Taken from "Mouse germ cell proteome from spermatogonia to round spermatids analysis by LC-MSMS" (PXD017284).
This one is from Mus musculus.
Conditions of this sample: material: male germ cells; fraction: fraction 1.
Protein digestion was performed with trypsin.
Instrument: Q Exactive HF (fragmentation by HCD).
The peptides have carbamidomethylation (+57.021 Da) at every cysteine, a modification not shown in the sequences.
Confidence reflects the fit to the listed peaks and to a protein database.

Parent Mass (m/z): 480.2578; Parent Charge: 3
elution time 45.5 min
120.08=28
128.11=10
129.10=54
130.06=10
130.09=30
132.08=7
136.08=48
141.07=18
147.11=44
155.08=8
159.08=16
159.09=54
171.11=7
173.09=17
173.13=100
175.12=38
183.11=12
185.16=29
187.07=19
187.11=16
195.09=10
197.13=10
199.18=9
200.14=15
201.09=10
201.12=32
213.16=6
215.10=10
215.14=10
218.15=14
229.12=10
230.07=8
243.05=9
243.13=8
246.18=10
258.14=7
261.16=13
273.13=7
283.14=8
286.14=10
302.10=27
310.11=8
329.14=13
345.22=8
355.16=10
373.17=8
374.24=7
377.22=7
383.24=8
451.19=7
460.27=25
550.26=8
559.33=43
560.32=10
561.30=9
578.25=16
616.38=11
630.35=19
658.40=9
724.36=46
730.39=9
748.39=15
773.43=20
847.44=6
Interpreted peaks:
  175.12 y1 +R
  345.22 y3 +VA
  630.35 y6 +GEV
  229.12 b2 +LD
  286.14 b3 +G
  201.12 a2
  258.14 a3
ID: LDGAPGQAVGEVVAR (prob. 90%)
Modified residues: none
Molecular formula: C61H103N19O21
Calculated mass: 1437.7576 Da
Precursor mass error: -4.2 ppm
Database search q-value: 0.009
Source protein: Signal-induced proliferation-associated protein 1 (Sipa1, P46062)
Organism: Mus musculus
Neutral mass: 1437.752 Da
Order not shown by the fragments: L1-D2, A4-V9, G10-V12, V13-A14